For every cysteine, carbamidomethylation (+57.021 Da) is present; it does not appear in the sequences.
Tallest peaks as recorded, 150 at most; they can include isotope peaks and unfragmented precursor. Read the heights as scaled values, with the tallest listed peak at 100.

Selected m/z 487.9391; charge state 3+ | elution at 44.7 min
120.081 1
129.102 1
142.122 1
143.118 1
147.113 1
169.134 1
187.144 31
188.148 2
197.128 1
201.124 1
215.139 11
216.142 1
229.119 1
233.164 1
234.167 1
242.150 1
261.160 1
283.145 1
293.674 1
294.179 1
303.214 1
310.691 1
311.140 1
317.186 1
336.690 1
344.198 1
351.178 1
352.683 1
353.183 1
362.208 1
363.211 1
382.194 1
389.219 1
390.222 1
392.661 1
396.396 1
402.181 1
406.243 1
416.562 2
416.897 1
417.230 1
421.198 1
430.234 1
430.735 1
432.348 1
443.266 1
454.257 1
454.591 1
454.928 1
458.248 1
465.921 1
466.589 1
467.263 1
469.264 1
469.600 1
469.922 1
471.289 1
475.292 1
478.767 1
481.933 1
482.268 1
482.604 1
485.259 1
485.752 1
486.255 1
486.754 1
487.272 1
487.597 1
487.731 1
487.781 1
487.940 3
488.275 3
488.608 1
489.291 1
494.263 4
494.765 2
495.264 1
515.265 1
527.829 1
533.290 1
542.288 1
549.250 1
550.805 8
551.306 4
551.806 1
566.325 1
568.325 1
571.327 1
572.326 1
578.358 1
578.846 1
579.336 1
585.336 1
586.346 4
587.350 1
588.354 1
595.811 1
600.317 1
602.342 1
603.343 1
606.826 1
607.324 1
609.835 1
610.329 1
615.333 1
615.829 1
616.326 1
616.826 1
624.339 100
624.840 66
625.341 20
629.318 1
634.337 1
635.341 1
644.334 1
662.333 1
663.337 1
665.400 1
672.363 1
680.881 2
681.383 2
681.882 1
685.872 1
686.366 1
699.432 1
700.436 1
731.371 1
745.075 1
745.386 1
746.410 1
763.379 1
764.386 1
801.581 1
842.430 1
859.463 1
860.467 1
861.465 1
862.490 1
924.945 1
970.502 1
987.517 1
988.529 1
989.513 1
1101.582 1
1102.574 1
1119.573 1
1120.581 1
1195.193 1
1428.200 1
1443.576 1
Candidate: TIFLQCLPWRK
Probability correct: 0.99
Modifications: only the fixed ones; Theoretical neutral mass: 1460.7962 Da; Matched intensity: 96%; Bond coverage: 9 of 10
Annotation: 624.34 y9++, 624.84 y9++ 13C, 187.14 a2, 625.34 y9++ 13C2, 215.14 b2, 550.81 y8++, 551.31 y8++ 13C, 586.35 y4, 494.26 y7++, 488.28 parent+++ 13C, 487.94 parent+++, 188.15 a2 13C, 680.88 y10++, 416.56 y9+++, 494.77 y7++ 13C, 681.38 y10++ 13C, 233.16 int IF-CO, 859.46 y6, 416.90 y9+++ 13C, 551.81 y8++ 13C2, 488.61 parent+++ 13C2, 485.75 y7-NH3++, 216.14 b2 13C, 587.35 y4 13C, 362.21 b3, 454.59 y10+++ 13C, 454.26 y10+++, 261.16 int IF, 987.52 y7, 615.83 y9-NH3++, 482.27 parent-NH3+++, 481.93 parent-H2O+++, 699.43 y5, 616.33 y9-NH3++ 13C, 120.08 F immonium, 681.88 y10++ 13C2, 495.26 y7++ 13C2, 860.47 y6 13C, 389.22 int FLQ, 486.26 y7-NH3++ 13C, 430.23 y6++, 417.23 y9+++ 13C2, 197.13 b2-H2O, 988.53 y7 13C, 293.67 y4++, 763.38 b6, 549.25 int FLQC, 129.10 y1-H2O, 700.44 y5 13C, 482.60 parent-NH3+++ 13C, 303.21 y2, 454.93 y10+++ 13C2, 475.29 b4, 363.21 b3 13C, 616.83 y9-NH3++ 13C2, 242.15 int LQ, 402.18 int LQC, 672.36 y10-NH3++, 147.11 y1, 486.75 y7-NH3++ 13C2, 764.39 b6 13C, 390.22 int FLQ 13C, 234.17 int IF-CO 13C, 588.35 y4 13C2, 430.74 y6++ 13C, 294.18 y4++ 13C, 542.29 y8-NH3++, 515.27 int LQCL, 842.43 y6-NH3, 344.20 b3-H2O, 861.47 y6 13C2, 585.34 b5-H2O

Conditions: Sample details: run type: standard. Fragmentation: HCD. Source: synthetic peptides.